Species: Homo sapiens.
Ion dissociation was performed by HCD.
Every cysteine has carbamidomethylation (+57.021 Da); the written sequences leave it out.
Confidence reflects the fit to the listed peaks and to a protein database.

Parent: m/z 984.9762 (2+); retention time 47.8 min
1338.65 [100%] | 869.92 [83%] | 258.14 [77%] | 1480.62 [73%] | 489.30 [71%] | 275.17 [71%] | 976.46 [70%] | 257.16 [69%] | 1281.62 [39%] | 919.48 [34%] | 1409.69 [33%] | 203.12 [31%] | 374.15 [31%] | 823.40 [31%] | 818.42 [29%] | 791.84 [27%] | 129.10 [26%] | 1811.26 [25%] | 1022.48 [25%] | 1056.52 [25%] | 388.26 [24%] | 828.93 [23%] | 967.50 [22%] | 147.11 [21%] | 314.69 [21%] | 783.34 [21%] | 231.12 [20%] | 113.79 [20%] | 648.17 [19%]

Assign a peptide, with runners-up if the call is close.
VMGGQSAGPQHTEAETIQK (0.99)

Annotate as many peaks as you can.
  129.10 y(1)-H2O
  147.11 y(1)
  203.12 a(2)
  231.12 b(2)
  257.16 y(2)-H2O
  258.14 y(2)-NH3
  275.17 y(2)
  374.15 internal-MGGQ
  388.26 y(3)
  489.30 y(4)
  818.42 y(7)
  869.92 y(17)^2
  919.48 y(8)
  976.46 prec-NH3^2
  1056.52 y(9)
  1281.62 y(11)
  1338.65 y(12)
  1409.69 y(13)
  1480.62 b(15)

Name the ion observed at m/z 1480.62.
m/z 1480.62 is assigned as b(15), that is, the first 15 residues (VMGGQSAGPQHTEAE), charge 1+.